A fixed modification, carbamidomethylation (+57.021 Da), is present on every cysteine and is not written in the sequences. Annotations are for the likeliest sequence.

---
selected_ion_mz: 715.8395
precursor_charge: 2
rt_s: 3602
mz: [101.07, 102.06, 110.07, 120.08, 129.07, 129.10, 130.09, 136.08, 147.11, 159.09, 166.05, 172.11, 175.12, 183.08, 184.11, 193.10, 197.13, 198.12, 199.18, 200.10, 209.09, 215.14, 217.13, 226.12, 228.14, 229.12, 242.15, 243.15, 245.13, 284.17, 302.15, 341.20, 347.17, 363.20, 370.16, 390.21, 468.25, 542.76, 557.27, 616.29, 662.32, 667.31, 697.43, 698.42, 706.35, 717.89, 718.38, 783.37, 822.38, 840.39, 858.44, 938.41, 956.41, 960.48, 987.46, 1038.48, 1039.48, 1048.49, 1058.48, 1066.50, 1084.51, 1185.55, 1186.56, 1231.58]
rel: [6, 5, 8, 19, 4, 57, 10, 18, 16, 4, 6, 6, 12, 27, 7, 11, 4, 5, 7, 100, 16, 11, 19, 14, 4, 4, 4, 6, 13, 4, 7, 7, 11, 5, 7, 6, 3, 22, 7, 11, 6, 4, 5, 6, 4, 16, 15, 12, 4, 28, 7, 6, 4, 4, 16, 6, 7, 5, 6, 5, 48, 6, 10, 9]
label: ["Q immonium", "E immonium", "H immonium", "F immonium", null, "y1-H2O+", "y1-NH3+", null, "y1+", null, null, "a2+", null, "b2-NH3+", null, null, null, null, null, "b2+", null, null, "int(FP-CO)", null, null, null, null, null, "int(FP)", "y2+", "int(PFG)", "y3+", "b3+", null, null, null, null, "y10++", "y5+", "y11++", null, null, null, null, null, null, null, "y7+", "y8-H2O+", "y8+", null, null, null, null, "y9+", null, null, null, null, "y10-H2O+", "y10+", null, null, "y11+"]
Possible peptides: {"AQFPFGPESEGHK": 0.99}
Calculated mass: 1429.6626 Da; Error: +1.3 ppm; Explained intensity: 63%; Cleavages seen: 9 of 12; Source protein: Eukaryotic translation initiation factor 3 subunit B (PRT1, Q5AGV4); Residues: 265-277; Order taken from the database: A1-Q2, P7-E8, S9-E10

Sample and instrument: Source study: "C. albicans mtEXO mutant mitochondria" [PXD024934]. Sample organism: Candida albicans. The sample: material: isolated mitochondria; extract: FASP trypsin digest. Digestion enzyme: trypsin. Precursors were fragmented using HCD; instrument: LTQ Orbitrap Elite.